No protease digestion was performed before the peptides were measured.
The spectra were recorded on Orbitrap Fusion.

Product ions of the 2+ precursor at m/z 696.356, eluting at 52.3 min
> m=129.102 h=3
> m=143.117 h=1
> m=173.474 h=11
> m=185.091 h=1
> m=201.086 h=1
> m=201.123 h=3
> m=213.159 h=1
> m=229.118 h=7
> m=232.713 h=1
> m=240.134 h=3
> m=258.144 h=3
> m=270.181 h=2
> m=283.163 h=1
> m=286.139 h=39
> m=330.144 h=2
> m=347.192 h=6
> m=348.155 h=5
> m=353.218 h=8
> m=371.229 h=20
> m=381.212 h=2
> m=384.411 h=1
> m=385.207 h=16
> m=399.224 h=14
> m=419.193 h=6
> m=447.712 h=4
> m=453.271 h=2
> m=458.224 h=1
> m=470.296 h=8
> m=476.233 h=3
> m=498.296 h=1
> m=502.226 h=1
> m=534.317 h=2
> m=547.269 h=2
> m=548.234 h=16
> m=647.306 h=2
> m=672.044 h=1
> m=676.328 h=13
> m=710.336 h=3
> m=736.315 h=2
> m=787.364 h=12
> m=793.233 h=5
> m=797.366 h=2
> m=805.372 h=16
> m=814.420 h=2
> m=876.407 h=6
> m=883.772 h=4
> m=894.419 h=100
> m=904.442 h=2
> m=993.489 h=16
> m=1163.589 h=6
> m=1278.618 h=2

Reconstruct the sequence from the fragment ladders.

Precursor (2+) at m/z 696.356: neutral mass 1390.697 Da.

With water plus a proton (19.018) as the starting point, the y ladder from the C-terminus reads:
y ion 347.192: +328.174 = a gap, not read here
y ion 476.233: +129.041 = E
y ion 547.269: +71.036 = A
y ion 710.336: +163.067 = Y
y ion 797.366: +87.030 = S
y ion 894.419: +97.053 = P
y ion 993.489: +99.070 = V
y ion 1163.589: +170.100 = perhaps A + V, or G + L/I (order unknown)
y ion 1278.618: +115.029 = D
Last y ion to whole peptide (MH+): 113.09 = L/I

Here is the b series, read from the N-terminus and starting from a proton (1.007):
b2 229.118: +228.111 = perhaps D + L/I, or E + V, or M + P (order unknown)
b3 286.139: +57.021 = G
b4 399.224: +113.085 = L/I
b5 498.296: +99.072 = V

That gives LDGLVPSYAE(328.174 Da); these steps do not settle the rest. Mass does not tell L from I, so L stands for either.

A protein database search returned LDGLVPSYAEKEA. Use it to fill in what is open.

The gap of 328.174 is KEA, calculated 328.175.
The whole peptide comes to 1390.698 Da, against 1390.697 measured.

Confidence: 0.99
Assigned peaks: int(PS) at 185.09, y2-H2O at 201.09, a2 at 201.12, int(LV) at 213.16, b2 at 229.12, a3 at 258.14, int(GLV) at 270.18, b3 at 286.14, int(PSY-H2O) at 330.14, y3 at 347.19, int(PSY) at 348.16, a4 at 371.23, b4-H2O at 381.21, int(DGLV) at 385.21, b4 at 399.22, int(PSYA) at 419.19, y8(2+) at 447.71, y4-H2O at 458.22, a5 at 470.30, y4 at 476.23, b5 at 498.30, y5 at 547.27, int(PSYAE) at 548.23, int(PSYAEK) at 676.33, y6 at 710.34, y7 at 797.37, y8-H2O at 876.41, y8 at 894.42, y9 at 993.49, y11 at 1163.59, y12 at 1278.62